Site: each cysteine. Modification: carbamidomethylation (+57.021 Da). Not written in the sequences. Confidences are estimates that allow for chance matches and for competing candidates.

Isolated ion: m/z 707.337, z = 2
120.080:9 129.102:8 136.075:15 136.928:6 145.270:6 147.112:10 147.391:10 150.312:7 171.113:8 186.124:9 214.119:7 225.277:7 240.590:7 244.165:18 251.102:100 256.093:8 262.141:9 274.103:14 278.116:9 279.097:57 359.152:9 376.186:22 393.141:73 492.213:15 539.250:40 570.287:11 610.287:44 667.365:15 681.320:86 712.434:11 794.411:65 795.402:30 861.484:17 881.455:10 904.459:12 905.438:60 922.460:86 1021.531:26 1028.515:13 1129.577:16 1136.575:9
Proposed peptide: DYNVQIAAYNDK
Estimated confidence: 99%
Modifications: none | Chemical formula: C62H92N16O22 | Calculated mass: 1412.6572 Da | Intensity explained: 77% | Bonds covered: 10 of 11 | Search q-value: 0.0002 | Measured neutral mass: 1412.659 Da | Order not shown by the fragments: D1-Y2
Peak annotations:
147.11: y1
262.14: y2
376.19: y3
539.25: y4
610.29: y5
681.32: y6
794.41: y7
922.46: y8
1021.53: y9
279.10: b2
393.14: b3
492.21: b4
129.10: y1-H2O
359.15: y3-NH3
904.46: y8-H2O
905.44: y8-NH3
251.10: a2
186.12: int. NV-CO
214.12: int. NV
278.12: int. YN
136.08: immonium Y

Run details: Organisms in this study: Spodoptera frugiperda and Trichoplusia ni. Experimental condition: strain: High Five; material: cells; extract: tryptic peptides, high pH reversed-phase prefractionated; method: MaxQuant Andromeda peak list, HCD FTMS. Proteins were cut into peptides with trypsin. Fragment peaks have been charge-reduced to 1+ wherever their charge could be determined.